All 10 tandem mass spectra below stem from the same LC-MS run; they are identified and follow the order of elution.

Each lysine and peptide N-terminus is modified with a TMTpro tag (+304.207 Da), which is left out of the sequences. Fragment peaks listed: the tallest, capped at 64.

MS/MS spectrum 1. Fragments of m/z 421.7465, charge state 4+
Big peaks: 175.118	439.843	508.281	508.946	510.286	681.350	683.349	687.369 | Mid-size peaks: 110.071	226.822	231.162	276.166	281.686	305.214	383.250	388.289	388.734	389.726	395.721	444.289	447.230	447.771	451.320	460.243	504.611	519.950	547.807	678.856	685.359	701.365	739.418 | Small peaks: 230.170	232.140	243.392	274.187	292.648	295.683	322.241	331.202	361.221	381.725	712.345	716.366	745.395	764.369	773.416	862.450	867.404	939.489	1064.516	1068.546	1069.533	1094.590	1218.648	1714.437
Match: REAEESAKR
Match confidence: 99%
Alternatives: none
Precursor mass error: +0.5 ppm
Share of listed intensity explained: 20%
Precursor neutral mass: 1682.957 Da
Ion assignments: 175.118 y(1); 226.822 y(3)+++; 231.162 b(1)++; 295.683 b(2)++; 305.214 whole tag; 331.202 b(3)++; 383.250 y(4)++; 395.721 b(4)++; 447.771 y(5)++; 460.243 b(5)++; 547.807 y(7)++; 773.416 b(4)-NH3

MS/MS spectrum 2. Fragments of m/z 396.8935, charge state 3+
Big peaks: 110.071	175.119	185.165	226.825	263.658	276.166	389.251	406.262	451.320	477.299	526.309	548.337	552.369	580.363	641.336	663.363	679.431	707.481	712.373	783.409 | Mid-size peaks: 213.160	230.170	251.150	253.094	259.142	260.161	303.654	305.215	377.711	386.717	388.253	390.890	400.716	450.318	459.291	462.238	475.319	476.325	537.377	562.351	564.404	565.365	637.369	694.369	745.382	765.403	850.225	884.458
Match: TAADHLTR
Match confidence: 99%
Alternatives: none
Precursor mass error: +0.3 ppm
Share of listed intensity explained: 56%
Precursor neutral mass: 1187.659 Da
Ion assignments: 110.071 immonium H; 175.119 y(1); 251.150 internal HL; 253.094 internal DH; 259.142 y(2)-NH3; 263.658 y(4)++; 276.166 y(2); 305.215 whole tag; 389.251 y(3); 390.890 prec-H2O+++; 400.716 b(5)++; 406.262 b(1); 459.291 b(2)-H2O; 477.299 b(2); 526.309 y(4); 548.337 b(3); 641.336 y(5); 663.363 b(4); 694.369 y(6)-H2O; 712.373 y(6); 765.403 y(7)-H2O; 783.409 y(7)

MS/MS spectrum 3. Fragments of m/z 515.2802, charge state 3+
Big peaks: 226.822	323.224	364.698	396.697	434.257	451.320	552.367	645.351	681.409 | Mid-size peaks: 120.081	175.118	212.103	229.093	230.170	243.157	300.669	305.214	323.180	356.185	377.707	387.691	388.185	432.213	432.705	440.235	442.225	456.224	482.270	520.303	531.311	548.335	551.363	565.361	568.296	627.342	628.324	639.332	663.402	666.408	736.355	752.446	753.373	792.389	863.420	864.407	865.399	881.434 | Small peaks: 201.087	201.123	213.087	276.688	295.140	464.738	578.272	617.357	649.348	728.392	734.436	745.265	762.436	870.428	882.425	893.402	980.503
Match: EPNM[Oxidation]AETK
Match confidence: 99%
Alternatives: none
Precursor mass error: -1.4 ppm
Share of listed intensity explained: 50%
Precursor neutral mass: 1542.819 Da
Ion assignments: 201.087 internal AE; 212.103 internal PN; 276.688 y(2)++; 305.214 whole tag; 434.257 b(1); 451.320 y(1); 531.311 b(2); 552.367 y(2); 617.357 a(3); 627.342 b(3)-H2O; 628.324 b(3)-NH3; 645.351 b(3); 663.402 y(3)-H2O; 681.409 y(3); 728.392 b(4)-CH4SO; 734.436 y(4)-H2O; 752.446 y(4); 792.389 b(4); 863.420 b(5)
Looks chimeric with: NNSLSQEVQNAQHQR/4 at m/z 515.02, with 175.118 y(1); 440.235 y(3); 568.296 y(4); 639.332 y(5); 753.373 y(6); 881.434 y(7); 980.503 y(8)

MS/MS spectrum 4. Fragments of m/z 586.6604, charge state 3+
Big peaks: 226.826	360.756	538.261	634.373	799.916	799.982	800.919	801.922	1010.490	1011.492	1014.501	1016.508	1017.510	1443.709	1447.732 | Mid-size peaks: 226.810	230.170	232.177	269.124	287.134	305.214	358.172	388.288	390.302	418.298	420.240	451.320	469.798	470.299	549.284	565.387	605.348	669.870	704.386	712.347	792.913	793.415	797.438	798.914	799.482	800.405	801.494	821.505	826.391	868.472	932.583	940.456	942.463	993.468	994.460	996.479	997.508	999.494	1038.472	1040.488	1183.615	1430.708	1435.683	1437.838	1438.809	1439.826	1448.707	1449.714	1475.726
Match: DEYNPDKLR
Match confidence: 90%
Alternatives: none
Precursor mass error: -0.6 ppm
Share of listed intensity explained: 11%
Precursor neutral mass: 1756.959 Da
Ion assignments: 305.214 whole tag; 360.756 y(3)++; 420.240 b(1); 549.284 b(2); 605.348 y(7)++; 669.870 y(8)++; 712.347 b(3); 826.391 b(4); 932.583 y(5); 1038.472 b(6)
Looks chimeric with: ITDYAER/2 at m/z 586.32, with 538.261 y(4); 634.373 b(3); 797.438 b(4); 868.472 b(5)

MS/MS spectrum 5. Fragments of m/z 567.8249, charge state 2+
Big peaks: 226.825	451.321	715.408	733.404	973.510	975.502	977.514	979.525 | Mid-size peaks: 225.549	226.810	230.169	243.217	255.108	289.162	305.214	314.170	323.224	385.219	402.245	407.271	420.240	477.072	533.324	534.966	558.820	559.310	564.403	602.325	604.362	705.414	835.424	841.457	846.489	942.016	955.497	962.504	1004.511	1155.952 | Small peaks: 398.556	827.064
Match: DLAELNR
Match confidence: 98%
Alternatives: none
Precursor mass error: -1.1 ppm
Share of listed intensity explained: 34%
Precursor neutral mass: 1133.635 Da
Ion assignments: 289.162 y(2); 305.214 whole tag; 314.170 internal LAE; 385.219 y(3)-NH3; 402.245 y(3); 420.240 b(1); 533.324 b(2); 558.820 prec-H2O++; 559.310 prec-NH3++; 602.325 y(5); 604.362 b(3); 705.414 a(4); 715.408 y(6); 733.404 b(4); 846.489 b(5)

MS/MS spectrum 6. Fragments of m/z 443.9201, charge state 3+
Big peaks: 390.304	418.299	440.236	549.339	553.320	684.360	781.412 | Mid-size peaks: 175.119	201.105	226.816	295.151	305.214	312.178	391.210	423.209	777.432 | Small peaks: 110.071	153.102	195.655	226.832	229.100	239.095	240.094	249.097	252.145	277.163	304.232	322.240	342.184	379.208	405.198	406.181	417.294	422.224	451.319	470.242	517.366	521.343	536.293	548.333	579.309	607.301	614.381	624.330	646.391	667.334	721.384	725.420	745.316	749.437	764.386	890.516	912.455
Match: IMPMLQHR
Match confidence: 99%
Alternatives: none
Precursor mass error: +0.2 ppm
Share of listed intensity explained: 87%
Precursor neutral mass: 1328.738 Da
Ion assignments: 110.071 immonium H; 175.119 y(1); 201.105 internal MP-CO; 229.100 internal MP; 277.163 y(4)++; 295.151 y(2)-NH3; 305.214 whole tag; 312.178 y(2); 342.184 internal PML; 379.208 internal LQH; 390.304 a(1); 391.210 y(6)++; 418.299 b(1); 422.224 y(3)-H2O; 423.209 y(3)-NH3; 440.236 y(3); 470.242 internal PMLQ; 521.343 a(2); 536.293 y(4)-NH3; 549.339 b(2); 553.320 y(4); 607.301 internal PMLQH; 646.391 b(3); 667.334 y(5)-NH3; 684.360 y(5); 749.437 a(4); 764.386 y(6)-NH3; 777.432 b(4); 781.412 y(6); 890.516 b(5); 912.455 y(7)

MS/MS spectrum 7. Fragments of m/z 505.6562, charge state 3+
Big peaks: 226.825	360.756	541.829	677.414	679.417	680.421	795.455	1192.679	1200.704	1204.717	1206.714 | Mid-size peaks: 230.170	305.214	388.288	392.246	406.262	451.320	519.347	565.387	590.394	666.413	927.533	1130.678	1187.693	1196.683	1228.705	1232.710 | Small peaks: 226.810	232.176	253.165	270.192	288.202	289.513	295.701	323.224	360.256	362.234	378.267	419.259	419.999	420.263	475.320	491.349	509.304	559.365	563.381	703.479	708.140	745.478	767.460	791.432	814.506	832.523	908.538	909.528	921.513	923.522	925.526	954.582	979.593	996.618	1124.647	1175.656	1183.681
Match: TIFELRK
Match confidence: 98%
Alternatives: none
Precursor mass error: -0.6 ppm
Share of listed intensity explained: 22%
Precursor neutral mass: 1513.947 Da
Ion assignments: 295.701 y(2)-NH3++; 305.214 whole tag; 360.756 y(3)++; 378.267 a(1); 406.262 b(1); 451.320 y(1); 491.349 a(2); 519.347 b(2); 590.394 y(2)-NH3; 666.413 b(3); 703.479 y(3)-NH3; 767.460 a(4); 795.455 b(4); 832.523 y(4)-NH3; 908.538 b(5); 979.593 y(5)-NH3; 996.618 y(5)

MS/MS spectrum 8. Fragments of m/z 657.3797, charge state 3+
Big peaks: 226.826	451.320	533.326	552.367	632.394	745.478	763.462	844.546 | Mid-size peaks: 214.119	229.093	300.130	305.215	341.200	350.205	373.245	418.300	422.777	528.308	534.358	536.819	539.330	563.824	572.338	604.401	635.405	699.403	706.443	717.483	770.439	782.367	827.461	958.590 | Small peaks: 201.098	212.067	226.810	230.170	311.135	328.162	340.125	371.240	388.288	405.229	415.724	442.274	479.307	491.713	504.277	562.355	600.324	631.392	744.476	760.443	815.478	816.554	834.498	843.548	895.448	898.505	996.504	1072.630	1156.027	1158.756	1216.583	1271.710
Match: IDVLVNNAGAM[Oxidation]TK
Match confidence: 99%
Alternatives: none
Precursor mass error: +0.5 ppm
Share of listed intensity explained: 72%
Precursor neutral mass: 1969.117 Da
Ion assignments: 201.098 internal NN-CO; 214.119 internal VN; 229.093 internal NN; 300.130 internal NNA; 305.215 whole tag; 328.162 internal VNN; 341.200 y(3)-H2O++; 350.205 y(3)++; 405.229 y(5)-H2O++; 418.300 b(1); 451.320 y(1); 533.326 b(2); 534.358 y(2)-H2O; 552.367 y(2); 604.401 a(3); 632.394 b(3); 635.405 y(3)-CH4SO; 699.403 y(3); 706.443 y(4)-CH4SO; 717.483 a(4); 745.478 b(4); 763.462 y(5)-CH4SO; 770.439 y(4); 816.554 a(5); 827.461 y(5); 834.498 y(6)-CH4SO; 844.546 b(5); 898.505 y(6); 958.590 b(6); 1072.630 b(7)

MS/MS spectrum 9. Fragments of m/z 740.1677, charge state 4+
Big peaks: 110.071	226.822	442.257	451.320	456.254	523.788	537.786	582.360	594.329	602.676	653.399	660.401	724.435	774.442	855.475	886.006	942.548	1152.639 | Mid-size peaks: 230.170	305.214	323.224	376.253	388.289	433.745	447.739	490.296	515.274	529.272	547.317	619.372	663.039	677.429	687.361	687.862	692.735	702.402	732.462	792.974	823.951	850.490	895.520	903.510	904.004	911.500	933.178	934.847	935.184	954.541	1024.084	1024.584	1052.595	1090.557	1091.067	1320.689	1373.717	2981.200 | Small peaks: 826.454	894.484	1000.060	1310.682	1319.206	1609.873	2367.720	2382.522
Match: ANGLNHYLADKPTVMAAMK
Match confidence: 99%
Alternatives: none
Precursor mass error: -1.1 ppm
Share of listed intensity explained: 70%
Precursor neutral mass: 2956.642 Da
Ion assignments: 110.071 immonium H; 305.214 whole tag; 376.253 b(1); 447.739 b(6)-NH3++; 451.320 y(1); 456.254 b(6)++; 490.296 b(2); 529.272 b(7)-NH3++; 537.786 b(7)++; 547.317 b(3); 582.360 y(2); 594.329 b(8)++; 602.676 b(11)+++; 619.372 internal ADK; 653.399 y(3); 660.401 b(4); 687.361 b(10)++; 687.862 b(10)++ isotope; 724.435 y(4); 732.462 internal LADK; 774.442 b(5); 792.974 y(9)++; 850.490 y(10)++; 855.475 y(5); 886.006 y(11)++; 894.484 b(6)-NH3; 903.510 b(11)++; 904.004 b(11)++ isotope; 911.500 b(6); 942.548 y(12)++; 954.541 y(6); 1024.084 y(13)++; 1024.584 y(13)++ isotope; 1152.639 y(8); 1373.717 b(10)

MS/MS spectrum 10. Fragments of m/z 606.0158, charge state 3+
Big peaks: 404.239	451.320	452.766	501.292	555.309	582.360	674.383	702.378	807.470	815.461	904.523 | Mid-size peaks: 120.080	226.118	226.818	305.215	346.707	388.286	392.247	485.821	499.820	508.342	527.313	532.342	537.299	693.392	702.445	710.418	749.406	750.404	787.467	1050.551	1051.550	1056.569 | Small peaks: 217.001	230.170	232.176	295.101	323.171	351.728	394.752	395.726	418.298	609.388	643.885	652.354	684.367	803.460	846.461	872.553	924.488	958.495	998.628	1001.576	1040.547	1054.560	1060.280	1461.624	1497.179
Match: SYFIPPPQMK
Match confidence: 99%
Alternatives: none
Precursor mass error: +0.3 ppm
Share of listed intensity explained: 77%
Precursor neutral mass: 1815.026 Da
Ion assignments: 120.080 immonium F; 226.118 internal PQ; 305.215 whole tag; 323.171 internal PPQ; 392.247 b(1); 395.726 y(4)-NH3++; 404.239 y(4)++; 451.320 y(1); 452.766 y(5)++; 501.292 y(6)++; 527.313 a(2); 537.299 b(2)-H2O; 555.309 b(2); 582.360 y(2); 674.383 a(3); 684.367 b(3)-H2O; 693.392 y(3)-NH3; 702.378 b(3); 710.418 y(3); 787.467 a(4); 807.470 y(4); 815.461 b(4); 904.523 y(5); 1001.576 y(6)

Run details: Peptides were generated by digestion with trypsin. Spectra were acquired on Orbitrap Fusion Lumos.